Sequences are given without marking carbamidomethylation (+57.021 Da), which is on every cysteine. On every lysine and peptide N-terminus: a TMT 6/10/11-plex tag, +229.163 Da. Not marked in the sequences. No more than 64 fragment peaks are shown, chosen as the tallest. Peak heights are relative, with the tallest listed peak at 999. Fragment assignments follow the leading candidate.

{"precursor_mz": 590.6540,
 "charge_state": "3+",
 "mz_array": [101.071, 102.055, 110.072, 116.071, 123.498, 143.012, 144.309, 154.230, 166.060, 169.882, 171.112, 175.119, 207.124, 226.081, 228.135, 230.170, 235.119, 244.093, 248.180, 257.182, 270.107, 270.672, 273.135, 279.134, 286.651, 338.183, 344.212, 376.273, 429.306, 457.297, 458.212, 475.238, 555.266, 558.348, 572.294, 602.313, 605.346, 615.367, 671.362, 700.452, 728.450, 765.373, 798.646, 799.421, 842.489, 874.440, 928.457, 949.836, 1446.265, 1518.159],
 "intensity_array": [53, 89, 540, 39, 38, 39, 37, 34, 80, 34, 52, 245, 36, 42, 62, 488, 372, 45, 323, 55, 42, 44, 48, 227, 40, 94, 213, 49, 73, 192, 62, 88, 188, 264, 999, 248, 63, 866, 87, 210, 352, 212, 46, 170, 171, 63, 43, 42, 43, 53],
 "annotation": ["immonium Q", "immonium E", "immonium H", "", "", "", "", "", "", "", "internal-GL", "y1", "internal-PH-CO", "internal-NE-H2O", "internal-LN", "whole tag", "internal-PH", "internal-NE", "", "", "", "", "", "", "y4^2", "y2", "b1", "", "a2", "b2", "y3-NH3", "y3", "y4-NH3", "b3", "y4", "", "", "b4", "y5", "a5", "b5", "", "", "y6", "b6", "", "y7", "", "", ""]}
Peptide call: NLTGLNEQVPHYR
Posterior probability: 0.99
PTMs: only the fixed ones | Formula: C75[13C]4H125N22[15N]O23 | Theoretical neutral mass: 1768.9423 Da | Precursor error: -1.2 ppm | Intensity explained: 77% | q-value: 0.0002 | Protein match: Casein kinase II subunit beta (CSNK2B, P67870) | Organism: Homo sapiens | Specificity: one end was not made by the enzyme

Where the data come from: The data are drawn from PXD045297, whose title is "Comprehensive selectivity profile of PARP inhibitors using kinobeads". Biological source: Homo sapiens. Experimental condition: material: lysate mix of HEK293, K-562, HepG2 cells and placenta; method: kinobeads pull-down, TMT labelled. The enzyme used for digestion was trypsin.